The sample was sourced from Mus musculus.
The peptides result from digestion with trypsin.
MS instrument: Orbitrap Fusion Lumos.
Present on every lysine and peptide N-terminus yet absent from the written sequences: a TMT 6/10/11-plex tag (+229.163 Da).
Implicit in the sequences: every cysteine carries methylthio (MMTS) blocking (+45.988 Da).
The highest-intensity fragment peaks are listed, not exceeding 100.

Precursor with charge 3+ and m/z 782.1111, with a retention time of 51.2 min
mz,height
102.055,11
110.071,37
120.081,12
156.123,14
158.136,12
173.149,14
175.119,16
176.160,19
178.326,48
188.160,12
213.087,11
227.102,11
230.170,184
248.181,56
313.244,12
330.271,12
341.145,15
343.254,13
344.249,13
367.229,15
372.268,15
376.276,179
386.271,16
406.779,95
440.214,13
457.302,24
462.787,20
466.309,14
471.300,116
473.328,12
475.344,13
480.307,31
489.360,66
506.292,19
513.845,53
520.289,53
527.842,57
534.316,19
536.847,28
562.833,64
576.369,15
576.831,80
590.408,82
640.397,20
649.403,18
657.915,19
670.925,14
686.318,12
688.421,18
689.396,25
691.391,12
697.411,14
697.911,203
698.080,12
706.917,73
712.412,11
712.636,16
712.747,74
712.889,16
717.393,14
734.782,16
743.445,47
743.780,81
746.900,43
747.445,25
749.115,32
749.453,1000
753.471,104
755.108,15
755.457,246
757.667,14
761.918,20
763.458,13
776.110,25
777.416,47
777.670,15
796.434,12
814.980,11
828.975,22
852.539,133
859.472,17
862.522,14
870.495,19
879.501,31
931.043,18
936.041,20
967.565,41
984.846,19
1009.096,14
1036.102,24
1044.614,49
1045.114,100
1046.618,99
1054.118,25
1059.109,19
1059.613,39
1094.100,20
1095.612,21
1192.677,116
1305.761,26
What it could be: {"RKS(+79.97)ELPQDVYTIK": 0.99}
Modifications: phosphorylation on S3; Molecular formula: C94[13C]12H178N22[15N]3O31P; Calculated monoisotopic mass: 2343.3172 Da; Error: -2.4 ppm; Bonds covered: 10 of 12; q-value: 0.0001; Precursor neutral mass: 2343.311 Da; Order not fixed by the main ion series: S3-E4, P6-Q7
Matched peaks: 749.453 p-H3PO4+++, 697.911 b8-H3PO4++, 230.170 intact tag, 376.276 y1+, 852.539 y5+, 1192.677 y8+, 471.300 b4-H3PO4++, 753.471 y4+, 406.779 b3-H3PO4++, 590.408 y3+, 576.831 b5++, 489.360 y2+, 527.842 b5-H3PO4++, 520.289 b4++, 746.900 b8++, 967.565 y6+, 879.501 b11-H3PO4++, 1305.761 y9+, 747.445 b9-H3PO4++, 776.110 p-H2O+++, 828.975 b10-H3PO4++, 640.397 b7-H3PO4++, 936.041 b12-H3PO4++, 931.043 y12-H3PO4++, 386.271 b1+, 576.369 b6-H3PO4++, 372.268 b2++, 341.145 internal-PQD, 440.214 internal-PQDV, 796.434 b9++, 102.055 immonium E